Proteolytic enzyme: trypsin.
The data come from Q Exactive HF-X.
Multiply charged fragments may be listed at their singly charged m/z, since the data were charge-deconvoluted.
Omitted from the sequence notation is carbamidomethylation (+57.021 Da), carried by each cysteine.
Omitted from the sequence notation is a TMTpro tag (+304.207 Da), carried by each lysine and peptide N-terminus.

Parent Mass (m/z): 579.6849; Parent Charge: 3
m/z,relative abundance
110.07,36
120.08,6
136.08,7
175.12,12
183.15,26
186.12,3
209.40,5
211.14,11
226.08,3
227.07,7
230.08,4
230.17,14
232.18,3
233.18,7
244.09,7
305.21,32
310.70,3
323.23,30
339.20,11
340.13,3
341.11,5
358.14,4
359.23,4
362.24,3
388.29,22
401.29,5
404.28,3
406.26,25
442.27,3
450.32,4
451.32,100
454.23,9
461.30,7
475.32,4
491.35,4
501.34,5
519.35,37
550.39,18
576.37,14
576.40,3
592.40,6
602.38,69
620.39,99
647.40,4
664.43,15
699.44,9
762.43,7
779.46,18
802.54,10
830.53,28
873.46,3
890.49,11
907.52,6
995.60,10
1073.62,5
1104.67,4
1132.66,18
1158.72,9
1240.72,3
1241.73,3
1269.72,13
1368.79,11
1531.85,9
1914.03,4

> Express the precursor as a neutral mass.
Mass (neutral) 1736.033 Da, computed as (m/z − 1.00728) × 3.

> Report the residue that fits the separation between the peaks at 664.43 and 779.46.
Subtraction gives 115.03, which matches the residue mass of aspartate (D) (115.03).

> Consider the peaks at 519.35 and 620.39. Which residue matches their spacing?
The gap is 101.04, which matches threonine (T), residue mass 101.05.

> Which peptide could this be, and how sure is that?
TITPIQDNVK (99%)

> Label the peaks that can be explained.
- internal-PI-28, 183.15
- internal-PI, 211.14
- internal-DN, 230.08
- internal-QD, 244.09
- whole tag, 305.21
- internal-PIQ, 339.20
- internal-QDN, 358.14
- b1, 406.26
- y1, 451.32
- internal-PIQD, 454.23
- a2, 491.35
- b2-18, 501.34
- b2, 519.35
- y2, 550.39
- a3, 592.40
- b3-18, 602.38
- b3, 620.39
- y3-17, 647.40
- y3, 664.43
- b4-18, 699.44
- y4-17, 762.43
- y4, 779.46
- a5, 802.54
- b5, 830.53
- y5-17, 890.49
- y5, 907.52
- b7, 1073.62

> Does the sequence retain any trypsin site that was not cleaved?
None were missed.

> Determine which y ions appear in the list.
y1, y2, y3, y4 and y5.